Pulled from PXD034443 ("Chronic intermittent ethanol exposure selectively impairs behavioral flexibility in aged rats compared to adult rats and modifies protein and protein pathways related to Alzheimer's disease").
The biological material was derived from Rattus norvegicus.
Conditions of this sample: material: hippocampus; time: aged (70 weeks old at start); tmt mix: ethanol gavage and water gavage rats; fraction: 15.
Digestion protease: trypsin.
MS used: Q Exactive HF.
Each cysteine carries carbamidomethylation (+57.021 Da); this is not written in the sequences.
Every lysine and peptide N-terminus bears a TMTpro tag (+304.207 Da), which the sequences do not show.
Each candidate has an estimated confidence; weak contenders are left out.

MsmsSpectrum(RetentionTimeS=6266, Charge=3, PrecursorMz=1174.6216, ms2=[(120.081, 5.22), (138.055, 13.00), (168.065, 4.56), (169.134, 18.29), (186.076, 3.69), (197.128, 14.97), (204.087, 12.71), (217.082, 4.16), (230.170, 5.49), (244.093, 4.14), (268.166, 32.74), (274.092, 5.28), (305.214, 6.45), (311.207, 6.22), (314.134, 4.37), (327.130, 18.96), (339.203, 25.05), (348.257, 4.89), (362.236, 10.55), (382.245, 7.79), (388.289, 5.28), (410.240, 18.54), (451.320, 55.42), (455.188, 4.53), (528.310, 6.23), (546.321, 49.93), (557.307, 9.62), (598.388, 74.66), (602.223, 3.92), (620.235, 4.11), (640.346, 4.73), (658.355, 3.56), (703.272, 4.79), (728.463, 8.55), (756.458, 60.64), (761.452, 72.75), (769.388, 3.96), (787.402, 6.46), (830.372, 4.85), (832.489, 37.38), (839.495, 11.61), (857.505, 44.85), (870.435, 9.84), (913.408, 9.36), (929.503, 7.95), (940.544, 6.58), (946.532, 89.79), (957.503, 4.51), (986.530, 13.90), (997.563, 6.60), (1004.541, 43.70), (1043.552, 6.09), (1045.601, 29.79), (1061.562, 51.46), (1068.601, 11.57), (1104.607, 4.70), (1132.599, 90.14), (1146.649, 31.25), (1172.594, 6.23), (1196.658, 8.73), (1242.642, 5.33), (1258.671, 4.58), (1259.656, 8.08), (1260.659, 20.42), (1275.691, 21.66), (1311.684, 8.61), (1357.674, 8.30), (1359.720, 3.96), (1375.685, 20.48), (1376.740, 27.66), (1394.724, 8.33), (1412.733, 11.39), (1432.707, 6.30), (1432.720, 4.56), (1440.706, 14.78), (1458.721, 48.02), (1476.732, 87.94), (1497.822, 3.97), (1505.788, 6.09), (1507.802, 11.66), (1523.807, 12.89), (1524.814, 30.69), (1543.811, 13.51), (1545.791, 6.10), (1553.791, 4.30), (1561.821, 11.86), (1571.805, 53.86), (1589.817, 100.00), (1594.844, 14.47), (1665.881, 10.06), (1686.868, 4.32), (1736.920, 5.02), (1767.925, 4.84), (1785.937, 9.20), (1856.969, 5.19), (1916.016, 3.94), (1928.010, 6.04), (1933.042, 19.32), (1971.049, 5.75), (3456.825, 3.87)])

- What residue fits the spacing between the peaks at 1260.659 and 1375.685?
  Observed 115.026, residue mass 115.027, matched to aspartate (D).

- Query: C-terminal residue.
  K, that is, lysine.

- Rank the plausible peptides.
  - GPSPLTM[Oxidation]GAQDTLPVAAAFTETVNAYFK [very strong, 99%]

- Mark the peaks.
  {"imm(F)": 120.081, "int(PV-28)": 169.134, "int(PV)": 197.128, "int(DT)": 217.082, "int(QD)": 244.093, "int(PVA)": 268.166, "intact tag": 305.214, "int(PVAA)": 339.203, "b1": 362.236, "int(PVAAA)": 410.240, "y1": 451.320, "b3-18": 528.310, "b3": 546.321, "int(PVAAAF)": 557.307, "y2": 598.388, "a5": 728.463, "b5": 756.458, "y3": 761.452, "y4": 832.489, "b6-18": 839.495, "b6": 857.505, "y5-17": 929.503, "b7-64": 940.544, "y5": 946.532, "b7-18": 986.530, "b8-64": 997.563, "b7": 1004.541, "b8-18": 1043.552, "y6": 1045.601, "b8": 1061.562, "b9-64": 1068.601, "a9": 1104.607, "b9": 1132.599, "y7": 1146.649, "b10-64": 1196.658, "b10-18": 1242.642, "y8-17": 1258.671, "y21^2": 1259.656, "b10": 1260.659, "y8": 1275.691, "b11-64": 1311.684, "b11-18": 1357.674, "y9-17": 1359.720, "b11": 1375.685, "y9": 1376.740, "b12-64": 1412.733, "b12-18": 1458.721, "b12": 1476.732, "y10-18": 1505.788, "y10": 1523.807, "a13": 1561.821, "b13-18": 1571.805, "b13": 1589.817, "y11": 1594.844, "y12": 1665.881, "b14": 1686.868, "y13": 1736.920, "b15-18": 1767.925, "b15": 1785.937, "b16": 1856.969, "y15-17": 1916.016, "b17": 1928.010, "y15": 1933.042}